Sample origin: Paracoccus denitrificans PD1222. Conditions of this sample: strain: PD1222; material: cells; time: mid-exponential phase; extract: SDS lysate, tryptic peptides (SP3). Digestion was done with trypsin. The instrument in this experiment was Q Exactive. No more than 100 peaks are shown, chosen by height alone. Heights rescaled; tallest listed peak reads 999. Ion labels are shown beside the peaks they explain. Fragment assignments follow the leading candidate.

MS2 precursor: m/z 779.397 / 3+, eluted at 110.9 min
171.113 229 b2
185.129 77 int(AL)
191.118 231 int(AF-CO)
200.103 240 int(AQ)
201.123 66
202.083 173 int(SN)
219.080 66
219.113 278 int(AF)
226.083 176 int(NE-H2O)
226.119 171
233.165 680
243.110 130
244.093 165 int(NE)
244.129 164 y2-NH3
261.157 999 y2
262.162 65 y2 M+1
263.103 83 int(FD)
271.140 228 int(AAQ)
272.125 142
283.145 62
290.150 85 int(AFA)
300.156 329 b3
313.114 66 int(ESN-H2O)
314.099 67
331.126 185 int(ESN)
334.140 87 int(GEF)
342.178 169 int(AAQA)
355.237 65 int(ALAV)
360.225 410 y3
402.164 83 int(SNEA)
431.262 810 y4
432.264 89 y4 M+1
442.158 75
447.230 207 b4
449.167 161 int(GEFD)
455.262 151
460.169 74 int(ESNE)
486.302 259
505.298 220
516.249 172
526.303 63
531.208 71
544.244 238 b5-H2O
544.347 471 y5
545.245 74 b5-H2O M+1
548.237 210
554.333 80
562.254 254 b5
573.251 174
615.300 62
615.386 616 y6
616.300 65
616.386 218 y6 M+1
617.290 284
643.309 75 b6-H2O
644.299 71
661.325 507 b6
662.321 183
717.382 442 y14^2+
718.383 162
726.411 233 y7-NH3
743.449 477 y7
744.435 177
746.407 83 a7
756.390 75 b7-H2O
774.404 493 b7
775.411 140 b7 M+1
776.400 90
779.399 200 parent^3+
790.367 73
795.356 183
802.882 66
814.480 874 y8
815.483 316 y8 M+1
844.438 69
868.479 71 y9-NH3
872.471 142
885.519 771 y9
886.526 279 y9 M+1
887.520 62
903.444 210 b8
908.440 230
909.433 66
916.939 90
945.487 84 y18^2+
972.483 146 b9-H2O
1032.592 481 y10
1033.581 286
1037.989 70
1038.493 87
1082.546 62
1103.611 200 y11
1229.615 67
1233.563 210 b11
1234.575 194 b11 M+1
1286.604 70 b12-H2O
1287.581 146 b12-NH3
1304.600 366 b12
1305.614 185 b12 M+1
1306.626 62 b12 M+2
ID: IGEFDVIESNEAFAAQALAVNK (very high, 99%)
PTMs: none | Molecular formula: C104H162N26O35 | Calculated monoisotopic mass: 2335.1696 Da | Explained intensity: 73% | From protein: Acetyl-CoA acetyltransferase (Pden_2663, A1B5F6) | Location: 308-329 | Measured neutral mass: 2335.169 Da | Residues the ladder does not order: I1-G2, S9-E11, N21-K22